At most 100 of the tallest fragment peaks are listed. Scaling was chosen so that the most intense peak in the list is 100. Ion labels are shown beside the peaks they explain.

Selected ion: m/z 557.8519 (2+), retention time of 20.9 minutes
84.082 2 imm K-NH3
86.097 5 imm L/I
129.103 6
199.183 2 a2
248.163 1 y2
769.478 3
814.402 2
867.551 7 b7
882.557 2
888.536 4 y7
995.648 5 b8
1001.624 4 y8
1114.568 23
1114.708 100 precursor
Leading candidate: ILQERVKKT
Conf.: 0.80
Other contenders: ILNRLEKTK, probability 0.15
Precursor neutral mass: 1113.689 Da

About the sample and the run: Taxon: Homo sapiens. The sample: run type: fraction series; strain: SK-N-MC expressing HLA-A*02:01; material: cells; health: Ewing sarcoma; treatment: untreated; extract: HLA class I peptides (bb7.2 immunoprecipitation); fraction: 9. Digestion enzyme: none used. MS used: Orbitrap Fusion.